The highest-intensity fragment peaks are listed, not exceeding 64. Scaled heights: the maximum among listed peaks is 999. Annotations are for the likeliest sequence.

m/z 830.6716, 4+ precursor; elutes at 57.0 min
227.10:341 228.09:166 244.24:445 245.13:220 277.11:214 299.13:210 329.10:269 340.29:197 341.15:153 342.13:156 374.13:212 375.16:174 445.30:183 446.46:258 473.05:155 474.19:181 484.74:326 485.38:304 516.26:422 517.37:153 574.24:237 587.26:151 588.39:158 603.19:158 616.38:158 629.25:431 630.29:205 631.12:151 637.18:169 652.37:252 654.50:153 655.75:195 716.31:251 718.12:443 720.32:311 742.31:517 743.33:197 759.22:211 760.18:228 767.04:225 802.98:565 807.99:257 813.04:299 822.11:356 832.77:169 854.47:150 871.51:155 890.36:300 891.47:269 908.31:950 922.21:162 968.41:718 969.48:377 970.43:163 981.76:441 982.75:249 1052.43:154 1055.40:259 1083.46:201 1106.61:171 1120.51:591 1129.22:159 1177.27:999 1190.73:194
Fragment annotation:
| m/z | ion |
|---|---|
| 516.26 | y4 |
| 629.25 | y5 |
| 742.31 | y6 |
| 871.51 | y7 |
| 968.41 | y8 |
| 484.74 | y8^2+ |
| 329.10 | b3 |
| 720.32 | b6 |
| 890.36 | b8 |
| 574.24 | b11^2+ |
| 908.31 | b17^2+ |
| 981.76 | b18^2+ |
| 1055.40 | b19^2+ or y28^3+ |
| 517.37 | y4 iso1 |
| 630.29 | y5 iso1 |
| 743.33 | y6 iso1 |
| 969.48 | y8 iso1 |
Candidate sequences:
1. RGDMIFIGIGSANRDPNFFENPEILNINR 0.90
Modifications: none
Molecular formula: C146H227N43O44S
Theoretical neutral mass: 3318.6568 Da
Error: +0.2 ppm
From protein: Polyketide biosynthesis cytochrome P450 PksS (pksS, O31785)
Location: 309-337
Precursor neutral mass: 3318.657 Da
Residues the ladder does not order: R1-D3, M4-F6, I7-G8, I9-S11, A12-N17, F19-N21, N26-R29

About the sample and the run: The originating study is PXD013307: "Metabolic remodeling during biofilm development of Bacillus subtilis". Sampled organism(s): Bacillus subtilis subsp. subtilis NCIB 3610 = ATCC 6051 = DSM 10. Conditions of this sample: strain: NCIB 3610; material: pellicle biofilm cells; time: 32 h. The digest was prepared with trypsin. Fragmentation technique: HCD. MS2 resolution: low (0.5 m/z tolerance).